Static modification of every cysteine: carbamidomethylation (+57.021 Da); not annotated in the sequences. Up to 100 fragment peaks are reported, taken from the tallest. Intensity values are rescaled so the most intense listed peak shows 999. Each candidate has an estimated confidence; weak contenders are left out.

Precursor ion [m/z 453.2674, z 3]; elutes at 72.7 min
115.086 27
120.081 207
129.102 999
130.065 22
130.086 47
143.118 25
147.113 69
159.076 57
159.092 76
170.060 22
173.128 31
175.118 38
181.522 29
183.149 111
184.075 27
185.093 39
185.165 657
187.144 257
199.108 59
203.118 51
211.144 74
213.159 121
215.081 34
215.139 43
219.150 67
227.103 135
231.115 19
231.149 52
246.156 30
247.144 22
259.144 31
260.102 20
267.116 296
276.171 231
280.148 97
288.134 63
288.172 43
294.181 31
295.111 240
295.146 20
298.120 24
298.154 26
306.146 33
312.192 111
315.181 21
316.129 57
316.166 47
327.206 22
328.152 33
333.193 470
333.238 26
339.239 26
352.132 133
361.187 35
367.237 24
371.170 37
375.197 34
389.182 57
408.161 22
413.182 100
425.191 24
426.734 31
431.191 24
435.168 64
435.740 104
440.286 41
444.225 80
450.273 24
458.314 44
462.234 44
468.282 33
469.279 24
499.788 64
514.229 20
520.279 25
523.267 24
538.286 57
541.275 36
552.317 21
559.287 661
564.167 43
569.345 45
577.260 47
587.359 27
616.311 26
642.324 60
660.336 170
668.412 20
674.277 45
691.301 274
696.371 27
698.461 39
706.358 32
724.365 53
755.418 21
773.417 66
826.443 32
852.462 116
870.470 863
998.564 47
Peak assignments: 120.081 [F immonium], 129.102 [y1-H2O+], 130.086 [y1-NH3+], 147.113 [y1+], 159.092 [W immonium], 183.149 [internal PL-CO], 185.165 [a2+], 187.144 [internal LT-CO], 199.108 [internal TP], 211.144 [internal PL], 213.159 [b2+], 215.139 [internal LT], 219.150 [internal VF-CO], 227.103 [internal PE], 247.144 [internal VF], 276.171 [internal FK], 280.148 [y4++], 288.134 [internal EW-CO], 294.181 [internal PLT-H2O], 298.120 [internal EW-H2O], 312.192 [internal PLT], 315.181 [y2-H2O+], 316.129 [internal EW], 316.166 [y2-NH3+], 328.152 [internal TPE], 333.193 [y2+], 339.239 [internal KPL], 413.182 [internal PEW], 426.734 [y7-H2O++], 435.740 [y7++], 440.286 [internal KPLT], 444.225 [y3-H2O+], 462.234 [y3+], 499.788 [y8++], 514.229 [internal TPEW], 538.286 [internal PLTPE], 541.275 [y4-H2O+], 559.287 [y4+], 642.324 [y5-H2O+], 660.336 [y5+], 698.461 [b6+], 724.365 [internal PLTPEW], 773.417 [y6+], 852.462 [y7-H2O+], 870.470 [y7+], 998.564 [y8+]
Potential peptides:
1. LVFKPLTPEWK, probability 99%
Chemical formula: C68H104N14O15
Calculated mass: 1356.7806 Da
Error: -0.1 ppm
Explained intensity: 73%
Protein match: DUF7781 domain-containing protein (KIW84_040646, A0A9D5AQ22)
Species: Pisum sativum
Order not shown by the fragments: L1-V2

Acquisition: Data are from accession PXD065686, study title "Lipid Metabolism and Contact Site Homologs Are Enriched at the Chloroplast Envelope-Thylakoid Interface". Taxonomy: Lathyrus oleraceus. Sample details: material: chloroplast membrane fraction; extract: sucrose gradient membrane fraction, in-gel tryptic digest. The peptides come from proteins digested with trypsin. The spectra were recorded on Orbitrap Eclipse.